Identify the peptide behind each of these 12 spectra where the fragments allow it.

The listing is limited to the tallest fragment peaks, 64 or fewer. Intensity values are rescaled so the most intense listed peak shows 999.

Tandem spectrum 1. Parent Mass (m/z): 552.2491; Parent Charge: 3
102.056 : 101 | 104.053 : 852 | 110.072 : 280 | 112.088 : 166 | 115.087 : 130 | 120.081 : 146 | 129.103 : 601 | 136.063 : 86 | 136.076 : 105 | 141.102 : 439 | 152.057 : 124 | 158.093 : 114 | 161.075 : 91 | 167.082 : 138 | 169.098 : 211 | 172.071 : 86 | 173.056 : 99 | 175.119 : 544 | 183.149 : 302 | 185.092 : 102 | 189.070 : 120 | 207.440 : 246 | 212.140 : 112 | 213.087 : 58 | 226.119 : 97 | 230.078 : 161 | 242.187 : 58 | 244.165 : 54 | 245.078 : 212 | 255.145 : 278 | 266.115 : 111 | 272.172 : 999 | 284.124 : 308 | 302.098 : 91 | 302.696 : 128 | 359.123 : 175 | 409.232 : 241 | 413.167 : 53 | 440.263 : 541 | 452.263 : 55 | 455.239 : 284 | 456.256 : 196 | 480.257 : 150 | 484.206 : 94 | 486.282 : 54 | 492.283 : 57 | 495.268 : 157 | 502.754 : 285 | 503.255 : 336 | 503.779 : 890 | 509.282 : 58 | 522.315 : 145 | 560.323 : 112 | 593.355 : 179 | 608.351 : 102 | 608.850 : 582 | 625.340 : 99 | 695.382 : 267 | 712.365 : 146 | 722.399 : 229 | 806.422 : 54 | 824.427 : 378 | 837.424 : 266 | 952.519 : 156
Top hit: none found

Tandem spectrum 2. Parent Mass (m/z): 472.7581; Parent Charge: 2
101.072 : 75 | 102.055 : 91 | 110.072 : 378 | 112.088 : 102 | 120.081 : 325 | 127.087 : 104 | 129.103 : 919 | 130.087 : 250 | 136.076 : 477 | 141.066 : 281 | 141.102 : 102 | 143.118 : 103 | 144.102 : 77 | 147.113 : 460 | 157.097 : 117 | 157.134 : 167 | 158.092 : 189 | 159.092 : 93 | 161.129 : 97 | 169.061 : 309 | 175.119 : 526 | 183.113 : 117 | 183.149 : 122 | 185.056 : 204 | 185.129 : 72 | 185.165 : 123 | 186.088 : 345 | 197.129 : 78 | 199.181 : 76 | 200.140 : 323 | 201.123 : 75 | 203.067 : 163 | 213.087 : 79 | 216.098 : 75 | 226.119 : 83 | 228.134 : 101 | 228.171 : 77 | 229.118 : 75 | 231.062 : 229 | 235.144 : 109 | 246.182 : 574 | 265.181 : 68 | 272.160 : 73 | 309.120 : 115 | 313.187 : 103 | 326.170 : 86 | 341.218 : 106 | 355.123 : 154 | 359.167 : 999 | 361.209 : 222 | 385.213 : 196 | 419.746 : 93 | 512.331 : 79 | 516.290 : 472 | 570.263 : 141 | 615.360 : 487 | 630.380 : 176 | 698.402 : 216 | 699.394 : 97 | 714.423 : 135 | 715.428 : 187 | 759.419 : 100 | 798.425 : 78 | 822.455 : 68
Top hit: ANEGVIDVK, 0.85
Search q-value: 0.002; Protein's organism: Neurospora crassa
Fragment matches: 147.11 [y1+], 246.18 [y2+], 361.21 [y3+], 630.38 [y6+], 759.42 [y7+], 186.09 [b2+], 129.10 [y1-H2O+], 130.09 [y1-NH3+], 228.17 [y2-H2O+], 169.06 [b2-NH3+], 355.12 [b4-NH3+], 158.09 [a2+], 102.06 [immonium E]

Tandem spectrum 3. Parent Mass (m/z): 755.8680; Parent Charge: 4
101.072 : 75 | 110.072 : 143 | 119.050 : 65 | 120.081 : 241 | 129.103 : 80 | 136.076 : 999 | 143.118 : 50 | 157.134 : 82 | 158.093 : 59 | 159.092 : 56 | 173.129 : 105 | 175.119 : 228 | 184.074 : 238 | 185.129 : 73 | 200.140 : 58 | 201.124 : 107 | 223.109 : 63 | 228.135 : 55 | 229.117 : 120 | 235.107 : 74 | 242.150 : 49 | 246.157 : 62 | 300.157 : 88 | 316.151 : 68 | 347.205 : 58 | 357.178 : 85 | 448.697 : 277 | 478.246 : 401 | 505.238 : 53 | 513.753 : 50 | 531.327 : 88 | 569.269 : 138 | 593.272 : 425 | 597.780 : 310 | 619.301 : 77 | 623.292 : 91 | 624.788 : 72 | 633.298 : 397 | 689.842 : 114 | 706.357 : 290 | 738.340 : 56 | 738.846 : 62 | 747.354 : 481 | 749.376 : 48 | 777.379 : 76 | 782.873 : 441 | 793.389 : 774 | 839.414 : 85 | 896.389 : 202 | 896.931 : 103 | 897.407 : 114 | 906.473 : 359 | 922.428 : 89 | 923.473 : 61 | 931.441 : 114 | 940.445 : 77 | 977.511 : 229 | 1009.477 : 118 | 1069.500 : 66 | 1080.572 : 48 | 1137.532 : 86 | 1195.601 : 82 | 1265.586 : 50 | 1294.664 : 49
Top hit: not identified

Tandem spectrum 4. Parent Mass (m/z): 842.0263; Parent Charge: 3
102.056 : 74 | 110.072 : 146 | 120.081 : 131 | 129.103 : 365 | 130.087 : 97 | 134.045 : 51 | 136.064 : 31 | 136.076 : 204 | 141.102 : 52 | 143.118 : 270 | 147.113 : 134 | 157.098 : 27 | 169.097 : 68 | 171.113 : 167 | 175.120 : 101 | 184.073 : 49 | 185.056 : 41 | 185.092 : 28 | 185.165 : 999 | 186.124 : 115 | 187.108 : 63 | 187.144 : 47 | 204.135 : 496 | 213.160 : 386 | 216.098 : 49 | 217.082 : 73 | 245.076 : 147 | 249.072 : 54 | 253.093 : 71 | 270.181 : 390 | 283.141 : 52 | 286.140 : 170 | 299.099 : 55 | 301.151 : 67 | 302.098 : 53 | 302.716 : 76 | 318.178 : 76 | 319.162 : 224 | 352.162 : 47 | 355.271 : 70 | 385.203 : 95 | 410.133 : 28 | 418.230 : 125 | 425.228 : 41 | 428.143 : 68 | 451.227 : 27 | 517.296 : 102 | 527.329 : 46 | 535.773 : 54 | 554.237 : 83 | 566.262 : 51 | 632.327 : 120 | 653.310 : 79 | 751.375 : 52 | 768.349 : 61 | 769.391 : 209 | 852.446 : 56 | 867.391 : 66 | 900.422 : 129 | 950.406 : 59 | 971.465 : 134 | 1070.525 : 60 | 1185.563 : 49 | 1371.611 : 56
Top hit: no reliable match

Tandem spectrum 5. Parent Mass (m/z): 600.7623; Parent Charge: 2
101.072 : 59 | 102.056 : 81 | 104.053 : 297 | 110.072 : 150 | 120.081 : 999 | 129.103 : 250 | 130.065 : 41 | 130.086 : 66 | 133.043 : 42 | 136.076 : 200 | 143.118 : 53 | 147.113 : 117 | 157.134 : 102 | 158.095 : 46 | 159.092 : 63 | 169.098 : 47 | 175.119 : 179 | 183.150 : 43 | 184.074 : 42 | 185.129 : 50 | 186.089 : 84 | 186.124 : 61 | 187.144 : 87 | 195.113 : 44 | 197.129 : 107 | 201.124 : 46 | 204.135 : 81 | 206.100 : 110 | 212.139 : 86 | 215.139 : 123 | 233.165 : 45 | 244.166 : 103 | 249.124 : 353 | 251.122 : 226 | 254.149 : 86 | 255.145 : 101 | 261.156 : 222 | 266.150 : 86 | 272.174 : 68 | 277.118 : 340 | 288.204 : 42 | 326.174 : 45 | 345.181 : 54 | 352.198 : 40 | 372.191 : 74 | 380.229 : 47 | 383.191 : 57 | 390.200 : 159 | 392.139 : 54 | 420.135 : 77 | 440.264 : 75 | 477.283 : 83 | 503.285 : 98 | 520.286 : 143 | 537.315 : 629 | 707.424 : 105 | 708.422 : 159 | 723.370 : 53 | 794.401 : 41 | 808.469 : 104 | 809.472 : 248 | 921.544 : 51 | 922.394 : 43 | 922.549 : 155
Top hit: unidentified

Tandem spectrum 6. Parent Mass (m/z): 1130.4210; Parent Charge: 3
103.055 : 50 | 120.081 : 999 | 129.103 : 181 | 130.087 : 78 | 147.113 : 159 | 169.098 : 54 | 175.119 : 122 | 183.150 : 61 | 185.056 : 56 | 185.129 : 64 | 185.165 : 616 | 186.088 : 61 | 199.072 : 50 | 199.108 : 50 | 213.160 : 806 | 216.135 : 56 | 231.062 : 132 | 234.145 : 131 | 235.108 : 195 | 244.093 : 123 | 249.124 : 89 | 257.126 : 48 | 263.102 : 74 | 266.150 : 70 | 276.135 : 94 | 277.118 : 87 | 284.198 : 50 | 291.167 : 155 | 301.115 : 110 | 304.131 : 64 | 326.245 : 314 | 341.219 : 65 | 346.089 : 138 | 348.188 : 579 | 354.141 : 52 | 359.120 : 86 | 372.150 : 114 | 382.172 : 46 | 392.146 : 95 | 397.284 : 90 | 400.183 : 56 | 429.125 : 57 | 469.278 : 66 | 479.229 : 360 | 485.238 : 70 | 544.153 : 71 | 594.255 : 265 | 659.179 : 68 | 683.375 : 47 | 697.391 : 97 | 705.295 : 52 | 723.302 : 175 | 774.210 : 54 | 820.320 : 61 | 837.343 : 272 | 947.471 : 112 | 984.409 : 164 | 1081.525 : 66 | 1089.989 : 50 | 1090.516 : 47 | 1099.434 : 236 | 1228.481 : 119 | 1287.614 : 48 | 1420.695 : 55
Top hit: unknown

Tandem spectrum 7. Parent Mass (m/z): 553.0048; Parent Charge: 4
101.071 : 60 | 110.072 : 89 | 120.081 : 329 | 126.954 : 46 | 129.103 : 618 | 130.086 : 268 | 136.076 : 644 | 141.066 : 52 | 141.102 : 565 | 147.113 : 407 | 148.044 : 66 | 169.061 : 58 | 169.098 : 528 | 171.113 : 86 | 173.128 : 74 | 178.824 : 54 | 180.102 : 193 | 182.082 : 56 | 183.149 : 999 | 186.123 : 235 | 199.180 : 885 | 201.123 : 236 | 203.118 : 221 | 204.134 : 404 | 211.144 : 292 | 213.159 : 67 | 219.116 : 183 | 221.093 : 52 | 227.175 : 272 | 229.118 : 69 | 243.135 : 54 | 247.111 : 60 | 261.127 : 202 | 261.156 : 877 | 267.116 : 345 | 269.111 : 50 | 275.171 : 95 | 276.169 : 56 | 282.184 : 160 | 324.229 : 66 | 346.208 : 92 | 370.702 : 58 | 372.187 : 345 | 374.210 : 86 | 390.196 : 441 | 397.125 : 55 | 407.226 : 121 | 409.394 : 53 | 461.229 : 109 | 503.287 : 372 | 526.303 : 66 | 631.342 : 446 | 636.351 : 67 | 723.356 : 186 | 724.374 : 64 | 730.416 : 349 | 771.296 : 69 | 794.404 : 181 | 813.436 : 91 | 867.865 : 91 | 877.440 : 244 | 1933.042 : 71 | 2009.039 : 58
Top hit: no confident match

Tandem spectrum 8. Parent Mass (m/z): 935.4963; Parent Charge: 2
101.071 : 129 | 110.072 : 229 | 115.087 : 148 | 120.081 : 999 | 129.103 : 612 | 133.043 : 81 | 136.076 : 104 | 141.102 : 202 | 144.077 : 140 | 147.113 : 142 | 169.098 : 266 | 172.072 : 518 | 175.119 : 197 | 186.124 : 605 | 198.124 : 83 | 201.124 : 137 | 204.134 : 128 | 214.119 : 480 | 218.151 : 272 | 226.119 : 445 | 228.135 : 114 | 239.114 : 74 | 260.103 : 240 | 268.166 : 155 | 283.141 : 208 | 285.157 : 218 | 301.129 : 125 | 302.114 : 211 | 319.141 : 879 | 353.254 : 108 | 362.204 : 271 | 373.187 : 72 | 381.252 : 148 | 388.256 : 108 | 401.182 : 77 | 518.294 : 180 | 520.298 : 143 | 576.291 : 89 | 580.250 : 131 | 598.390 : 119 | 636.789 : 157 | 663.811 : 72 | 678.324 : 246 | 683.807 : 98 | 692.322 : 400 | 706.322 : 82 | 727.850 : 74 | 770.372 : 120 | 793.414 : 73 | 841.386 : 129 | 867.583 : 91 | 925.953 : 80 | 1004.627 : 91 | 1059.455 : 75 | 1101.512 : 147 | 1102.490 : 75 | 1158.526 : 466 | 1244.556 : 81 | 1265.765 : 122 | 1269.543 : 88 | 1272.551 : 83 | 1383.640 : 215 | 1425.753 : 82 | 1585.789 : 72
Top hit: no confident match

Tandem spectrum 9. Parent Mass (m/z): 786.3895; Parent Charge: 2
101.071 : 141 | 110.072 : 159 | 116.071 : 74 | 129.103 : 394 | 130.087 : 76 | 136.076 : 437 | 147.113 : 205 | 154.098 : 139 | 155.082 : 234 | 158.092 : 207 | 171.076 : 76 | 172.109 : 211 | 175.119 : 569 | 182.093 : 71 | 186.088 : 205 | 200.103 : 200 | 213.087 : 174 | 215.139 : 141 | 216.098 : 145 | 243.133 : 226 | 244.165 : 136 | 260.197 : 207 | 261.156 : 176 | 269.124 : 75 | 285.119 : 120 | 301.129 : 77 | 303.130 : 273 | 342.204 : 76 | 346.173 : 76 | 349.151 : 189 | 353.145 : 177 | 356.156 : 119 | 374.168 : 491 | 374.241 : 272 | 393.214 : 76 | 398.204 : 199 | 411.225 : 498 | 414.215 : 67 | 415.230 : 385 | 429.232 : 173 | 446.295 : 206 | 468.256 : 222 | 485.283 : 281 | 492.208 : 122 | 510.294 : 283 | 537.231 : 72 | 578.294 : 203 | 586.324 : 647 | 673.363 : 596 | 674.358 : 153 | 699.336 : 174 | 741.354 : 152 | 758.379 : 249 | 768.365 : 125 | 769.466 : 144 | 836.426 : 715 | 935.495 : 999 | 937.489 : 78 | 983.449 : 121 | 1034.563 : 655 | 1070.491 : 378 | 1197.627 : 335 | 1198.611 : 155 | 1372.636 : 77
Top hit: unassigned

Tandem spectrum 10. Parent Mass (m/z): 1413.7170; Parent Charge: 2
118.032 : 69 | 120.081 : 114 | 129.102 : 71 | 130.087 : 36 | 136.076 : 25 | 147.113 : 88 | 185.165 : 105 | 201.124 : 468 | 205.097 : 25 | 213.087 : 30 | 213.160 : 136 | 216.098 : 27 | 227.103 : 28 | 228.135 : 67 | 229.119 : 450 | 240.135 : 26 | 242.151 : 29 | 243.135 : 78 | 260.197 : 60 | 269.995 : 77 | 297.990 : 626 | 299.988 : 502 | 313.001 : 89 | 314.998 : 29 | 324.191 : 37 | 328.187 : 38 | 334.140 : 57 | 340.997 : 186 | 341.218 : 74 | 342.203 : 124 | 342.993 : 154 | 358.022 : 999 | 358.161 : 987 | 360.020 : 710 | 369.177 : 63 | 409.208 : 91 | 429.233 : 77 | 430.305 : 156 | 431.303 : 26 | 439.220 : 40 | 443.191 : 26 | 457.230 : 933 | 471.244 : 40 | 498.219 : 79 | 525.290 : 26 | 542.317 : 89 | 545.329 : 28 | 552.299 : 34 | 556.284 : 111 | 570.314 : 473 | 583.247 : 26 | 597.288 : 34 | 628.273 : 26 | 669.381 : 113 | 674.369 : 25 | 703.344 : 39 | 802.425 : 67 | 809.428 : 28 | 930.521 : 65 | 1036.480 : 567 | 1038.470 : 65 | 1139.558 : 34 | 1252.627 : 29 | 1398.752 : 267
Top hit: unidentified

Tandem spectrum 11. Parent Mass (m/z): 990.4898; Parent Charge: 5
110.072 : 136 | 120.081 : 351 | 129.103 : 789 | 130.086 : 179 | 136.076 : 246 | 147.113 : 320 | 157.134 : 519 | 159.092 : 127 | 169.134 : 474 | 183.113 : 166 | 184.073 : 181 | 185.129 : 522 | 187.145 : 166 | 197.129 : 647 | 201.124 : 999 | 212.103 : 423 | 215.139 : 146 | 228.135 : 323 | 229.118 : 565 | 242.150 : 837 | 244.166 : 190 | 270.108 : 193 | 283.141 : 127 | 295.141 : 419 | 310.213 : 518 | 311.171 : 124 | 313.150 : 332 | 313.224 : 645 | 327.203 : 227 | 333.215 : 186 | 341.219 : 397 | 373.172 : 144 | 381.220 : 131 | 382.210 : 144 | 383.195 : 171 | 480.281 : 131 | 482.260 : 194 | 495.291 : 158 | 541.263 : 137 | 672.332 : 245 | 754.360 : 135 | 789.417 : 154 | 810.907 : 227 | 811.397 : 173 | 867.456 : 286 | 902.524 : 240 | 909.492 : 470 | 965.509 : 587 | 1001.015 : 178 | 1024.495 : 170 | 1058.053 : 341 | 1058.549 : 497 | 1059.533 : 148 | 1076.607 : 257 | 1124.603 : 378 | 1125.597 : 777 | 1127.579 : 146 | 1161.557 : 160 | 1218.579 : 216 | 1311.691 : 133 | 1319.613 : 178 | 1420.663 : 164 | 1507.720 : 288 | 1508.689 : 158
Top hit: unknown

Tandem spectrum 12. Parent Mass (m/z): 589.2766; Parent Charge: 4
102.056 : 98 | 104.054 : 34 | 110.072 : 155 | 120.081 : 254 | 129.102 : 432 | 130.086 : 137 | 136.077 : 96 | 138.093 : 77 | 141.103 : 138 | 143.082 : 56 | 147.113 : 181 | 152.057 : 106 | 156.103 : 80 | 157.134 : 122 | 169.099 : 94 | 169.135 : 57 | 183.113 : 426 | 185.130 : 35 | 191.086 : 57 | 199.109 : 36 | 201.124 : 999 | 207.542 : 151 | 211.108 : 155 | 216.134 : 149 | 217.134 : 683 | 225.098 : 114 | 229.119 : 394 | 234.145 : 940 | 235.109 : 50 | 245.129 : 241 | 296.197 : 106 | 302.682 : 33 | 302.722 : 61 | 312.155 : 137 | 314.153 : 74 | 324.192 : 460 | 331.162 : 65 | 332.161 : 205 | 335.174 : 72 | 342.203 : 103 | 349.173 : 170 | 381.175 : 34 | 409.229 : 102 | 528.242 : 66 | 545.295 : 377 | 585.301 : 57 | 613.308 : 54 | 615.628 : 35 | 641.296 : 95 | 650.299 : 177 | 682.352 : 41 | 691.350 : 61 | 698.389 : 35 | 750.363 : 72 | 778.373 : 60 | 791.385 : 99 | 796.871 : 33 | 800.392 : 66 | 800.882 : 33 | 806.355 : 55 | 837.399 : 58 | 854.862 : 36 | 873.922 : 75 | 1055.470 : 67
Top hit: EVLAPFSMSHTNGRTT[+79.9663]PVDSK, 0.40; EVLAPFSMS[+79.9663]HTNGRTTPVDSK, 0.20; EVLAPFSMSHTNGRT[+79.9663]TPVDSK, 0.10; EVLAPFSMSHT[+79.9663]NGRTTPVDSK, 0.10
Fragment matches for the leading candidate: 147.11 [y1+], 234.15 [y2+], 349.17 [y3+], 545.30 [y5+], 229.12 [b2+], 342.20 [b3+], 129.10 [y1-H2O+], 130.09 [y1-NH3+], 216.13 [y2-H2O+], 331.16 [y3-H2O+], 691.35 [y13-H3PO4++], 873.92 [y16-H3PO4++], 211.11 [b2-H2O+], 324.19 [b3-H2O+], 102.06 [a1+], 201.12 [a2+], 141.10 [internal-AP-CO], 157.13 [internal-LA-CO], 169.10 [internal-AP], 185.13 [internal-LA], 217.13 [internal-PF-CO], 225.10 [internal-SH], 235.11 [internal-FS], 245.13 [internal-PF], 312.16 [internal-PVD], 314.15 [internal-PFS-H2O], 332.16 [internal-PFS], 104.05 [immonium M], 110.07 [immonium H], 120.08 [immonium F]

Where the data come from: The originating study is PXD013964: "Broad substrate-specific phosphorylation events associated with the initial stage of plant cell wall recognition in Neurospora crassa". The sample material stems from Neurospora crassa. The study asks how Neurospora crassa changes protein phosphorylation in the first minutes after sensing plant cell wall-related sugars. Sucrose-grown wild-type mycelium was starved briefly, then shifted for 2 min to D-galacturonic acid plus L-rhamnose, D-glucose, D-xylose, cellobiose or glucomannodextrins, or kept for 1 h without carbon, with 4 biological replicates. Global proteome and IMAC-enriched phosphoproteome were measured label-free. The sample was digested using trypsin. Recorded on Q Exactive.